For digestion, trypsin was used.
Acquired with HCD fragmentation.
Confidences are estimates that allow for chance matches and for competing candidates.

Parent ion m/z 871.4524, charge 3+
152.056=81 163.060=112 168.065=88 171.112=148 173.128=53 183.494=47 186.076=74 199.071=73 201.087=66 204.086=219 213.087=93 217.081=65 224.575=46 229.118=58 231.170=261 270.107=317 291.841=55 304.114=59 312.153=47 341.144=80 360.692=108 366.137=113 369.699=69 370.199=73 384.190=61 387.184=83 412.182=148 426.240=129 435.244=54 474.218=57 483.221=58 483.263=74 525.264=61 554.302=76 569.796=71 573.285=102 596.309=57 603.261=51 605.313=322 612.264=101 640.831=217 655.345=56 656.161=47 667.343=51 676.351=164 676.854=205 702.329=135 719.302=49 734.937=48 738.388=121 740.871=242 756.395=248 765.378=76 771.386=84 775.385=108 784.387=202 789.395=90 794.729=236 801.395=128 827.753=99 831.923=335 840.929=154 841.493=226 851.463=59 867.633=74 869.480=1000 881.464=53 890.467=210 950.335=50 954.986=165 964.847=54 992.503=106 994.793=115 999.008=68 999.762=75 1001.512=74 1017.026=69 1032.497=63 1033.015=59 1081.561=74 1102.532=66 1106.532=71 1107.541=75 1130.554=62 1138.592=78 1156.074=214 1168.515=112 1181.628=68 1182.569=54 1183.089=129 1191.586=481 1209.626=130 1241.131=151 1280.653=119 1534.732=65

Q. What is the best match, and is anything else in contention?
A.
1. RTGPAATTLPDGAAAESLVESSEVAVI - 99%

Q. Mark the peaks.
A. 171.112 = VA internal, 199.071 = ES-H2O internal, 201.087 = AE internal, 213.087 = PD internal, 217.081 = ES internal, 229.118 = VE internal, 231.170 = y(2), 270.107 = PDG internal, 304.114 = ESS internal, 341.144 = PDGA internal, 369.699 = b(8)-H2O++, 387.184 = SEVA internal, 412.182 = PDGAA internal, 426.240 = b(9)-H2O++, 435.244 = b(9)++, 483.221 = PDGAAA internal, 483.263 = b(5), 554.302 = b(6), 569.796 = b(12)++, 596.309 = b(13)-H2O++, 605.313 = b(13)++, 640.831 = b(14)++, 655.345 = b(7), 667.343 = b(15)-H2O++, 676.351 = b(15)++, 676.854 = b(15)++ 13C, 738.388 = b(8)-H2O, 740.871 = b(16)++, 756.395 = b(8), 775.385 = b(17)-H2O++, 784.387 = b(17)++, 831.923 = b(18)-H2O++, 840.929 = b(18)++, 851.463 = b(9)-H2O, 869.480 = b(9), 881.464 = b(19)-H2O++, 890.467 = b(19)++, 954.986 = b(20)++, 1033.015 = b(22)-H2O++, 1081.561 = b(11), 1106.532 = b(23)++, 1138.592 = b(12), 1156.074 = b(24)++, 1181.628 = a(13), 1182.569 = b(25)-H2O++, 1183.089 = b(25)-NH3++, 1191.586 = b(25)++, 1209.626 = b(13), 1241.131 = b(26)++, 1280.653 = b(14)

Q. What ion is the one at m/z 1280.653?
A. Assignment for m/z 1280.653: b(14), i.e. the first 14 residues (RTGPAATTLPDGAA), charge 1+.

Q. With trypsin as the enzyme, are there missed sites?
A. Missed after R1; count 1.